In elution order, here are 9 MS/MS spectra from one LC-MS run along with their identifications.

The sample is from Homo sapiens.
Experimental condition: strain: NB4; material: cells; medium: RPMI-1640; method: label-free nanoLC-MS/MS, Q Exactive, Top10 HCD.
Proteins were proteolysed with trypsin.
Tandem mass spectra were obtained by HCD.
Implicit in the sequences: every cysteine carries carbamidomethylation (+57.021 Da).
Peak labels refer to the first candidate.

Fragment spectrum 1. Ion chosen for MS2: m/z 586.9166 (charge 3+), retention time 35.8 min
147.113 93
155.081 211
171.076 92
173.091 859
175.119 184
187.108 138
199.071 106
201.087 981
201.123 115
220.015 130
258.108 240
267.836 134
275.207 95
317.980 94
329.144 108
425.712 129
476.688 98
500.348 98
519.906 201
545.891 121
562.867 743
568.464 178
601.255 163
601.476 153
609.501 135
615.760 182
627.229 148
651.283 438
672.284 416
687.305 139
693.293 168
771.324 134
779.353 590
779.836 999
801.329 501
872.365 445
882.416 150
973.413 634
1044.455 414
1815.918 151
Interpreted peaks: 175.119: y1+, 601.255: y4+, 672.284: y5+, 801.329: y6+, 872.365: y7+, 973.413: y8+, 1044.455: y9+, 615.760: y11++, 651.283: y12++, 779.836: y15++, 201.087: b2+, 329.144: b4+, 771.324: y15-NH3++, 173.091: a2+, 258.108: internal EAG
Interpretation: AEAGEAGQ[+0.9840]ATAEAECHR (prob. 99%)
Order not fixed by the main ion series: A1-E2, A3-G4, G7-Q8, E14-H16

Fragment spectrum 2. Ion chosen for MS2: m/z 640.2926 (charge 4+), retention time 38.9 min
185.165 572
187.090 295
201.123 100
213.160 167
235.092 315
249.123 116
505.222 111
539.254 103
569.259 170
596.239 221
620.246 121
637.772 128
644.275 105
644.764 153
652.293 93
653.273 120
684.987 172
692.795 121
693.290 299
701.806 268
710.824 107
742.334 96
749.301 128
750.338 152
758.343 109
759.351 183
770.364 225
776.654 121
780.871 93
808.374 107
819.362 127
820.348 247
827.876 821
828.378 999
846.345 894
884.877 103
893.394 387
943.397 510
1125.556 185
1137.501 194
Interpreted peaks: 505.222: y4+, 620.246: y5+, 749.301: y6+, 846.345: y7+, 943.397: y8+, 1137.501: y10+, 569.259: y10++, 213.160: b2+, 710.824: b11++, 759.351: b12++, 684.987: b17+++, 187.090: y3-NH3++, 770.364: b6-H2O+, 701.806: b11-H2O++, 750.338: b12-H2O++, 185.165: a2+
Interpretation: VIQWCTHHKDDPPPPEDDENK picked at isotope +1 (prob. 90%)
Order not fixed by the main ion series: V1-I2, Q3-D11, D18-K21

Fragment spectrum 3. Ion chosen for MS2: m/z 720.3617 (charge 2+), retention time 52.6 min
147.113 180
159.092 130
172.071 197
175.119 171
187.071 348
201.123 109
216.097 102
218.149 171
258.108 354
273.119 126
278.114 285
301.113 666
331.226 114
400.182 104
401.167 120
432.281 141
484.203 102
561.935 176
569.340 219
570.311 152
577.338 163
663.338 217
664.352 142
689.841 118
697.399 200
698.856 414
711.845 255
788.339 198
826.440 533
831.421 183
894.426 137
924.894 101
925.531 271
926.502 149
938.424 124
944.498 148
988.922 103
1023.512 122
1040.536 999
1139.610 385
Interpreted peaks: 147.113: y1+, 218.149: y2+, 432.281: y4+, 569.340: y5+, 697.399: y6+, 826.440: y7+, 1040.536: y9+, 1139.610: y10+, 570.311: y10++, 663.338: y12++, 172.071: b2+, 301.113: b3+, 400.182: b4+, 201.123: y2-NH3+, 1023.512: y9-NH3+, 273.119: a3+, 711.845: precursor-NH3++, 187.071: internal GE, 258.108: internal EQ, 401.167: internal GEVD
Interpretation: [+43.0058]-AGEVDVEQHTLAK (prob. 99%)
Order not fixed by the main ion series: D5-V6, T10-L11

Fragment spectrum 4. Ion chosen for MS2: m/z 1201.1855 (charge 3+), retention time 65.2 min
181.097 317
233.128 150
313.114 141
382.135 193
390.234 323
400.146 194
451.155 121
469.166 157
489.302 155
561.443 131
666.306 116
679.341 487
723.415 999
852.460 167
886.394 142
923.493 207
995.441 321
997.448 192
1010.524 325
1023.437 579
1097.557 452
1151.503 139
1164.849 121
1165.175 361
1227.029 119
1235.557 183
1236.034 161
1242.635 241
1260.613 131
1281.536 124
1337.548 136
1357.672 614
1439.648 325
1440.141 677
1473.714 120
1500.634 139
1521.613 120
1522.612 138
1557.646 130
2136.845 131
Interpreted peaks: 390.234: y4+, 489.302: y5+, 723.415: y7+, 852.460: y8+, 923.493: y9+, 1010.524: y10+, 1097.557: y11+, 1260.613: y12+, 1357.672: y13+, 679.341: y13++, 886.394: y18-NH3++, 1227.029: y24-NH3++
Interpretation: [+43.0058]-QGSGSSQPMEVQEGYGFGSGDDPYSSAEPHVSGVK picked at isotope +1 (prob. 85%)
Order not fixed by the main ion series: Q1-D22, P29-H30, S32-K35

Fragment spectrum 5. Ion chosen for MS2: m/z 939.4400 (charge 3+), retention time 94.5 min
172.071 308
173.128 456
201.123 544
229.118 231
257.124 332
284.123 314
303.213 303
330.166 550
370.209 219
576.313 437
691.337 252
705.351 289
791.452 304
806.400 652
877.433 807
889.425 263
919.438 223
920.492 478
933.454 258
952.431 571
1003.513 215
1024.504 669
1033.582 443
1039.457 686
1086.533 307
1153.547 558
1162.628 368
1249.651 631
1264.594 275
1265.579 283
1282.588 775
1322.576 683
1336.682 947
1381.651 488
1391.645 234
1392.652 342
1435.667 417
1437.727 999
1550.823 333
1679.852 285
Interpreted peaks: 303.213: y2+, 576.313: y5+, 705.351: y6+, 806.400: y7+, 877.433: y8+, 1024.504: y9+, 1153.547: y10+, 1282.588: y11+, 1381.651: y12+, 691.337: y12++, 889.425: y16++, 1086.533: y20++, 172.071: b1+, 952.431: b8+, 1039.457: b9+, 1322.576: b12+, 1435.667: b13+, 1264.594: y11-H2O+, 173.128: internal IS-CO, 201.123: internal IS, 229.118: internal VE, 284.123: internal PEG
Interpretation: [+43.0058]-QLCAEHGISPEGIVEEFATEGTDRK (prob. 99%)
Order not fixed by the main ion series: L2-E5, H6-I8, P10-G12, G21-D23, R24-K25

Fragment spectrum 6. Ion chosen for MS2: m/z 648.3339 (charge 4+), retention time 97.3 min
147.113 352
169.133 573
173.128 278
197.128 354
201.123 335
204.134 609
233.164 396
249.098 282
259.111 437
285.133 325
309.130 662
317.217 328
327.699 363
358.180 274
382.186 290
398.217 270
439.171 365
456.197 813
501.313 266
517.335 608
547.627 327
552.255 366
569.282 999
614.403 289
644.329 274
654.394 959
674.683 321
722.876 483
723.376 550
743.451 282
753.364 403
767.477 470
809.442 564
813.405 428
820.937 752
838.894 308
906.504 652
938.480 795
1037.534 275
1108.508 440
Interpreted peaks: 147.113: y1+, 204.134: y2+, 317.217: y3+, 517.335: y5+, 654.394: y6+, 327.699: y6++, 767.477: y7+, 722.876: y13++, 820.937: y15++, 547.627: y15+++, 674.683: y18+++, 309.130: b2+, 456.197: b3+, 569.282: b4+, 813.405: b6+, 838.894: b14++, 439.171: b3-NH3+, 552.255: b4-NH3+, 169.133: internal PV-CO, 173.128: internal VT-CO, 197.128: internal PV, 201.123: internal VT, 285.133: internal HF, 382.186: internal PFH, 398.217: internal HFI, 723.376: y13++ isotope
Interpretation: [+43.0058]-QHFIPFHPVTAENDFLHSLLGK (prob. 99%)
Order not fixed by the main ion series: Q1-H2, P5-F6, P8-V9, T10-D14, S18-L19

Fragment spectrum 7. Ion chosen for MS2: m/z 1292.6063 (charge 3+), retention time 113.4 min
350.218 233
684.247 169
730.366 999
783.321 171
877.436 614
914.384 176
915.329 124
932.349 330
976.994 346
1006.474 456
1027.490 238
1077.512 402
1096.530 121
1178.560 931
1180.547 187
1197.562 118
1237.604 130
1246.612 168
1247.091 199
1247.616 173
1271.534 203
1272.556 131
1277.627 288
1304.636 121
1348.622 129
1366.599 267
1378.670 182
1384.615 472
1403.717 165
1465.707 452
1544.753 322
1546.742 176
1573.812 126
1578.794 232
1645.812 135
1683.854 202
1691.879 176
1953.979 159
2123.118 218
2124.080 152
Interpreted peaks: 730.366: y7+, 877.436: y8+, 1006.474: y9+, 1077.512: y10+, 1178.560: y11+, 1277.627: y12+, 1378.670: y13+, 1465.707: y14+, 1578.794: y15+, 1691.879: y16+, 1246.612: y24++, 932.349: b8+, 1271.534: b11+, 1384.615: b12+, 1237.604: y24-H2O++, 915.329: b8-NH3+, 1366.599: b12-H2O+
Interpretation: VTEDENDEPIEIPSEDDGTVLLSTVTAQ[+0.9840]FPGACGLR (prob. 90%)
Order not fixed by the main ion series: V1-E8, P9-E11, P13-V20, P30-R36

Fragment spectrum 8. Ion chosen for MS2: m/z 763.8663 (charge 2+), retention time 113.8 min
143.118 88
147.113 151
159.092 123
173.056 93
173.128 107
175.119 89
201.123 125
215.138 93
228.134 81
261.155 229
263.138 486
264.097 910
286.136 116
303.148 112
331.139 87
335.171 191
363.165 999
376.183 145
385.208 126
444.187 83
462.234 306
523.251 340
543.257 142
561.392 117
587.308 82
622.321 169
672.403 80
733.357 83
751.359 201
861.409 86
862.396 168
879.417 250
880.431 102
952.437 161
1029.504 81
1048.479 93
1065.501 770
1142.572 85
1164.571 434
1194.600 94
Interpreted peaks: 147.113: y1+, 261.155: y2+, 376.183: y3+, 523.251: y4+, 622.321: y5+, 751.359: y6+, 879.417: y7+, 1065.501: y8+, 1164.571: y9+, 264.097: b2+, 363.165: b3+, 462.234: b4+, 733.357: y6-H2O+, 861.409: y7-H2O+, 862.396: y7-NH3+, 1048.479: y8-NH3+, 335.171: a3+, 263.138: internal YV, 444.187: internal WQE, 543.257: internal VWQE, 159.092: imm. W
Interpretation: [+43.0058]-GYVVWQEVFDNK (prob. 99%)
Order not fixed by the main ion series: G1-Y2

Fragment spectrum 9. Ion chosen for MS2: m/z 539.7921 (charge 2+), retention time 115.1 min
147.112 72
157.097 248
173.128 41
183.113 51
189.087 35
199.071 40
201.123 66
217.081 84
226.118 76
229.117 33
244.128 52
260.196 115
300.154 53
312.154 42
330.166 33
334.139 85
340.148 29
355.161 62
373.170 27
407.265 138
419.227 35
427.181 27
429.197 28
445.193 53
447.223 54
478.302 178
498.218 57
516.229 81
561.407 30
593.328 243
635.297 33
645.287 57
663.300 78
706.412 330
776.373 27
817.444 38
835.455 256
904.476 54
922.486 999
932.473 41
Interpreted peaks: 147.112: y1+, 260.196: y2+, 407.265: y3+, 478.302: y4+, 593.328: y5+, 706.412: y6+, 835.455: y7+, 922.486: y8+, 157.097: b1+, 244.128: b2+, 373.170: b3+, 932.473: b8+, 817.444: y7-H2O+, 904.476: y8-H2O+, 226.118: b2-H2O+, 355.161: b3-H2O+, 189.087: internal SE-CO, 199.071: internal SE-H2O, 201.123: internal LD-CO, 217.081: internal SE, 229.117: internal LD, 300.154: internal LDA, 312.154: internal SEL-H2O, 330.166: internal SEL, 334.139: internal DAF, 429.197: internal ELDA, 445.193: internal SELD, 447.223: internal LDAF
Interpretation: [+43.0058]-ISELDAFLK (prob. 99%)
Order not fixed by the main ion series: none